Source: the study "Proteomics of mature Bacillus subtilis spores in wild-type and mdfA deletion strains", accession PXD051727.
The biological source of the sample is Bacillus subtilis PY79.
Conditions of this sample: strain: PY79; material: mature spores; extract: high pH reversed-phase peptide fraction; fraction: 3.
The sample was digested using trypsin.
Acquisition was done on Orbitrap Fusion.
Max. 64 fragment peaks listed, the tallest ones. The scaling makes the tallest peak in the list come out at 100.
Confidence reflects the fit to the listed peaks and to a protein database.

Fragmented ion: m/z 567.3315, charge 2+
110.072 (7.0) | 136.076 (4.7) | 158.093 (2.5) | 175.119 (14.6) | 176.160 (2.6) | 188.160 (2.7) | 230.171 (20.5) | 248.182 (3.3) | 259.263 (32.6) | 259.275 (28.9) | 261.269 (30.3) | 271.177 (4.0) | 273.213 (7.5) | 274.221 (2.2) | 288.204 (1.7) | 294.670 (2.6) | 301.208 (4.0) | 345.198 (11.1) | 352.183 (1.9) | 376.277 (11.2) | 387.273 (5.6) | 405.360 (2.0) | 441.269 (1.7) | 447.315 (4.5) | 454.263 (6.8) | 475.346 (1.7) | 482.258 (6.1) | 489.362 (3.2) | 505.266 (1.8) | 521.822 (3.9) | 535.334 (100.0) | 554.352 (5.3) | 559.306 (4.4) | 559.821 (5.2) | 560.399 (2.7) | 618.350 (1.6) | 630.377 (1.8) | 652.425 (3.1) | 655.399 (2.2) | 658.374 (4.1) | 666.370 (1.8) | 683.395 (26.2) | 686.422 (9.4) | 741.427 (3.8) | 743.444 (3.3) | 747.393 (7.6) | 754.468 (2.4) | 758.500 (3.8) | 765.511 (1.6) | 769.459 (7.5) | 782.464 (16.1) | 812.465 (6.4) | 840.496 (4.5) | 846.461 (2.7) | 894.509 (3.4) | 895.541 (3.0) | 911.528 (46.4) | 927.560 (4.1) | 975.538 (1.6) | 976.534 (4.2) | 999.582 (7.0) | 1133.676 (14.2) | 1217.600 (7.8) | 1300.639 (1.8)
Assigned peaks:
175.12	y1+ +R
288.20	y2+ +I
387.27	y3+ +V
686.42	y6+ +GLE
301.21	b1+ +[+229.1629]-A
505.27	b3+ +M[+15.9949]G
618.35	b4+ +L
747.39	b5+ +E
846.46	b6+ +V
158.09	y1-NH3+
271.18	y2-NH3+
769.46	y7-CH4SO+
441.27	b3-CH4SO+
554.35	b4-CH4SO+
683.40	b5-CH4SO+
782.46	b6-CH4SO+
273.21	a1+
535.33	parent-CH4SO++
230.17	intact tag
Suggested sequence: [+229.1629]-AM[+15.9949]GLEVIR (90%)
Calculated monoisotopic mass: 1132.6477 Da | Error: +0.6 ppm | Intensity explained: 43% | Bonds covered: 7 of 7 | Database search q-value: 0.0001 | From protein: Gluconeogenesis factor (mgfK, O06974) | Order not shown by the fragments: none